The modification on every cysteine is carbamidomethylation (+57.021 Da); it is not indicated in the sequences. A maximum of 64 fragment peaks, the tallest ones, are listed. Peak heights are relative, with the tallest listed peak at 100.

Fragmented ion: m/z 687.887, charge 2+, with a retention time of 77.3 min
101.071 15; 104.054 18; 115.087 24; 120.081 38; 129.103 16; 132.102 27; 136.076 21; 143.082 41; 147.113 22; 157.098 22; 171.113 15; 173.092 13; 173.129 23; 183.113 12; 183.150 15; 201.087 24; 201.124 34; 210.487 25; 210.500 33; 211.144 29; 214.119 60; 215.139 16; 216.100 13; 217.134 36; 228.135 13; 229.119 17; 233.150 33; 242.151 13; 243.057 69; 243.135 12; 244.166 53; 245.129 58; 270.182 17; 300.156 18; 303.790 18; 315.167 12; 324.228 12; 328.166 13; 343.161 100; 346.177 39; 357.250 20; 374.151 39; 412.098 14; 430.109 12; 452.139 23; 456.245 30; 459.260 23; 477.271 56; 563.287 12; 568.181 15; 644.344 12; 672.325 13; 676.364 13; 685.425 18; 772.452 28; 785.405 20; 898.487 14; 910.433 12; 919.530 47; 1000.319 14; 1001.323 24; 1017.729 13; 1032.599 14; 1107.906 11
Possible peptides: {"(carb)-VAEIFSSGALLPK": "high, 85%"}
Modifications: carbamylation on the N-terminus
Matched intensity: 34%
Bond coverage: 9 of 12
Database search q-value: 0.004
Source protein: Heterogeneous nuclear ribonucleoprotein R-like (LOC116302305, A0A6P8IKW7)
Residues: 29-41
Residues the ladder does not order: S7-L10
What each peak is: 115.087 -> a1, 120.081 -> immonium F, 129.103 -> y1-H2O, 143.082 -> b1, 147.113 -> y1, 214.119 -> b2, 216.100 -> int(SGA), 242.151 -> int(GAL), 244.166 -> y2, 315.167 -> a3, 324.228 -> int(LLP), 343.161 -> b3, 357.250 -> y3, 456.245 -> b4, 685.425 -> y7, 772.452 -> y8, 919.530 -> y9

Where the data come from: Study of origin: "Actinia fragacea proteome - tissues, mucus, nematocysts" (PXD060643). The sample comes from Actinia fragacea. Sample conditions: extract: SDT buffer protein extract, trypsin digest. Cleavage enzyme: trypsin. Run on Q Exactive HF, fragmented with HCD.